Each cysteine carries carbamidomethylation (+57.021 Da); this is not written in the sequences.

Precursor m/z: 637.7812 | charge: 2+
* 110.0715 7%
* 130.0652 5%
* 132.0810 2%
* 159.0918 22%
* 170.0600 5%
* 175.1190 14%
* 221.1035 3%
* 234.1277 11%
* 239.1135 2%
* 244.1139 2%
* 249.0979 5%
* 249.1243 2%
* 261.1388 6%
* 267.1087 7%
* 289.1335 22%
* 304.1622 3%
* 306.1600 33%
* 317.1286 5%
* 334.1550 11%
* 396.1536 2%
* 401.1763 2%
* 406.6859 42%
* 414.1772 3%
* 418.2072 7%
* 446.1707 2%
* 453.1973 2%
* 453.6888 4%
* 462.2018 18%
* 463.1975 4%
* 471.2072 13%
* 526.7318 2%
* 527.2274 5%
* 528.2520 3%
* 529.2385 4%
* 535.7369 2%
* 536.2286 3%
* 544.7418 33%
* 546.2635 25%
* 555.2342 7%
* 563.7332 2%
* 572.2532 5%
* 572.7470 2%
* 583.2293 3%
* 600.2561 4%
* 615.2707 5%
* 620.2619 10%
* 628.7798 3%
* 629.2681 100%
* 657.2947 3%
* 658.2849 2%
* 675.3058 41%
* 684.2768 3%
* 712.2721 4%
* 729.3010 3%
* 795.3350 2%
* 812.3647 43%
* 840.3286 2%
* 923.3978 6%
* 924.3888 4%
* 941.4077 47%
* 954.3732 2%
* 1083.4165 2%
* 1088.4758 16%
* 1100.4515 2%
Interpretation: WFEHEQNER
Estimated confidence: 0.99
Runners-up: nothing close
Chemical formula: C56H75N17O18 | Matched intensity: 82% | Neutral mass: 1273.548 Da
What each peak is: precursor-NH3^2+ (629.2681); y7 (941.4077); y6 (812.3647); y6^2+ (406.6859); y5 (675.3058); a2 (306.1600); y8^2+ (544.7418); y4 (546.2635); Imm-W (159.0918); y7-H2O^2+ (462.2018); y8 (1088.4758); y1 (175.1190); y7^2+ (471.2072); b2 (334.1550); EH internal (267.1087); Imm-H (110.0715); y3 (418.2072); y7-H2O (923.3978); EH-H2O internal (249.0979); b3 (463.1975); y7-NH3 (924.3888); y4-NH3 (529.2385); b4 (600.2561); precursor-H2O^2+ (628.7798); y2 (304.1622); b5 (729.3010); FEH internal (414.1772); y5-H2O (657.2947); y4-H2O (528.2520); y8-NH3^2+ (536.2286); y6-NH3 (795.3350); EHE internal (396.1536); y5-NH3 (658.2849); b8-NH3 (1083.4165); b6-NH3 (840.3286); y3-NH3 (401.1763); b7-NH3 (954.3732); y8-H2O^2+ (535.7369); b8 (1100.4515); EH-CO internal (239.1135)

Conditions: Sample conditions: run type: standard. Fragmentation was done with HCD. The sample consists of synthetic peptides.